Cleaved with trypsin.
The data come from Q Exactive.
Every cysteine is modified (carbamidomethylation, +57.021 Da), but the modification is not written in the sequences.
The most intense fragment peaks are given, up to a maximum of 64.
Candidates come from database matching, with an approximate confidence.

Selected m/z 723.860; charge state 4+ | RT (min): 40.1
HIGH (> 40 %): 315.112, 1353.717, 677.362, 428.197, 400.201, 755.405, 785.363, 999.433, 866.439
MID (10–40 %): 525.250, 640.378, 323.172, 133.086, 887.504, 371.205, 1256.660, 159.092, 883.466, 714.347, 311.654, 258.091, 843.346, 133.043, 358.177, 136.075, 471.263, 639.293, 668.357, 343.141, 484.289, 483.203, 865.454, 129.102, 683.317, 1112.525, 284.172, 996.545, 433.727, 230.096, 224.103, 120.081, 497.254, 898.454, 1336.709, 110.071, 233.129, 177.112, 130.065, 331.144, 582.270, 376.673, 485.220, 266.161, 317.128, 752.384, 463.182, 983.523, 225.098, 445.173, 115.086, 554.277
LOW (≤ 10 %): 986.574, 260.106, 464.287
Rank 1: WSSPPQCVGLPCGLPPYIQN[Deamidated]GVISHK
Chance of being right: 99%
Modifications: deamidation on N20; Elemental formula: C130H198N34O37S2; Monoisotopic mass: 2891.4099 Da; Share of listed intensity explained: 74%; Bond coverage: 13 of 25; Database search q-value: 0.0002; Residues the ladder does not order: W1-Q6, V8-G9, P11-L14, P16-Y17, G21-V22, H25-K26
Interpreted peaks: 284.172 [y(2)] | 371.205 [y(3)] | 484.289 [y(4)] | 640.378 [y(6)] | 755.405 [y(7)] | 883.466 [y(8)] | 996.545 [y(9)] | 1256.660 [y(11)] | 1353.717 [y(12)] | 677.362 [y(12)++] | 683.317 [b(6)] | 843.346 [b(7)] | 999.433 [b(9)] | 1112.525 [b(10)] | 129.102 [y(1)-H2O] | 266.161 [y(2)-H2O] | 865.454 [y(8)-H2O] | 866.439 [y(8)-NH3] | 433.727 [y(8)-NH3++] | 668.357 [y(12)-H2O++] | 343.141 [b(3)-H2O] | 225.098 [internal SH] | 230.096 [internal PC-CO] | 258.091 [internal PC] | 260.106 [internal CV] | 315.112 [internal PCG] | 317.128 [internal CVG] | 323.172 [internal PPQ] | 331.144 [internal CGL] | 358.177 [internal PPY] | 428.197 [internal GLPC] | 471.263 [internal LPPY] | 483.203 [internal PPQC] | 485.220 [internal PQCV] | 525.250 [internal PCGLP] | 582.270 [internal PPQCV] | 639.293 [internal PPQCVG] | 714.347 [internal PPYIQN[Deamidated]] | 110.071 [imm. H] | 133.043 [imm. C(cam)] | 136.075 [imm. Y] | 159.092 [imm. W]